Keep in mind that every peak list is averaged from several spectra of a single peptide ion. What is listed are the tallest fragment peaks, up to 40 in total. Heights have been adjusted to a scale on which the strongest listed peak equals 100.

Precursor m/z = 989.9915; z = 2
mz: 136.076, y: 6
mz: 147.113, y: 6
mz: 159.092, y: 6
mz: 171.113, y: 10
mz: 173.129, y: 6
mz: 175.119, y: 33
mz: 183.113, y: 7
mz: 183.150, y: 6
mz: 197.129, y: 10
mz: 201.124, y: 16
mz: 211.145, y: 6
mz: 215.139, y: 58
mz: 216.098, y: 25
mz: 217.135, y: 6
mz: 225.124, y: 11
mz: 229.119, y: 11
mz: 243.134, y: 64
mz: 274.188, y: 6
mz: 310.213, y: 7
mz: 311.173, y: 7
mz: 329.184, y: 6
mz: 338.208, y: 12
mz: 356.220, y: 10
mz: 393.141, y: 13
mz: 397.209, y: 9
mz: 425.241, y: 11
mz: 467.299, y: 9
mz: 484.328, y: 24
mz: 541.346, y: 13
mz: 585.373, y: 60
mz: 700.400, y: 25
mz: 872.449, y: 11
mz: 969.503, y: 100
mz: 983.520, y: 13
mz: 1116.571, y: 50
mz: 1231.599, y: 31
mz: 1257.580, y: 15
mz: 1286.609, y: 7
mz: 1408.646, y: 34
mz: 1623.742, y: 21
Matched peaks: 175.119 [y1 +R] | 274.188 [y2 +V] | 484.328 [y4 +PI] | 585.373 [y5 +T] | 700.400 [y6 +D] | 872.449 [y8 +GD] | 969.503 [y9 +P] | 1116.571 [y10 +F] | 1231.599 [y11 +D] | 243.134 [b2 +EL] | 356.220 [b3 +L] | 467.299 [y4-NH3] | 225.124 [b2-H2O] | 338.208 [b3-H2O] | 425.241 [b4-H2O] | 215.139 [a2] | 173.129 [internal-LS-CO] | 183.113 [internal-LS-H2O] | 183.150 [internal-PI-CO] | 201.124 [internal-LS] | 211.145 [internal-PI] | 310.213 [internal-PIV] | 136.076 [imm Y]
Rank 1: ELLSQ(me)YDFPGDDTPIVR
Chance of being right: 0.99
Alternatives: none in contention
Intensity explained: 73% | Cleavages seen: 11 of 16 | Residues the ladder does not order: E1-L2, S4-Y6, G10-D11, P14-I15

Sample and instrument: This sample is of Escherichia coli origin. Method used for fragmentation: HCD.